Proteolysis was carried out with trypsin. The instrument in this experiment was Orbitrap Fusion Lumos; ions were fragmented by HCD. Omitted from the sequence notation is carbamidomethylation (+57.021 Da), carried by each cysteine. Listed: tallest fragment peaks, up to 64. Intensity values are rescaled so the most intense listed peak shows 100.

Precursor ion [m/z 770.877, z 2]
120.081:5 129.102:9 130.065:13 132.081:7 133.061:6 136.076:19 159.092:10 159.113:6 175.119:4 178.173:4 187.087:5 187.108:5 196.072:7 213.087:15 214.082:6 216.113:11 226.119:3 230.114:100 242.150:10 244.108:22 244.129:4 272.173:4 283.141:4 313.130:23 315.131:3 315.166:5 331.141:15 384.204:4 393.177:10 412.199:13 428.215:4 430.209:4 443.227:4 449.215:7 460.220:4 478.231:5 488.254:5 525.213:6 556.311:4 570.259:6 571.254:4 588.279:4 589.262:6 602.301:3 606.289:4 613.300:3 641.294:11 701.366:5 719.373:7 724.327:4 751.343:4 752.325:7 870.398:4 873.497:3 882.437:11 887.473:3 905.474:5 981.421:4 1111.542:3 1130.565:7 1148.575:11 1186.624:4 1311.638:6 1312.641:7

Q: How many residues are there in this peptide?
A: 13 residues in total.

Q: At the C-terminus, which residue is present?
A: Asparagine, symbol N.

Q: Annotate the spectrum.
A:
y2	230.114
b3-18	313.130
b2	244.108
immonium Y	136.076
y2-17	213.087
b3	331.141
b4-18	412.199
b10	1148.575
a2	216.113
immonium W	159.092
y3	393.177
internal LQ	242.150
b10-18	1130.565
b11 13C	1312.641
y1	133.061
b11	1311.638
internal DKYY	570.259
internal SV-28	159.113
internal ADKY	478.231
internal SV	187.108
internal ADK	315.166
y7	870.398
internal QADK	443.227
internal DK	244.129
b4	430.209
internal LQAD	428.215
y9	1111.542
internal QAD	315.131

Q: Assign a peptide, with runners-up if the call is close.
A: GWSVLQADKYYPN
Assignment confidence: 99%

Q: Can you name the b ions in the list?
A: b2, b3, b4, b10 and b11.

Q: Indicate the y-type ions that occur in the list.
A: y1, y2, y3, y7 and y9.

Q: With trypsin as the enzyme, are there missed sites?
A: Missed cleavage count: 1; located after K9.

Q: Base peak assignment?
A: m/z 230.114 is identified as y2, representing the last 2 residues (PN), charge 1+.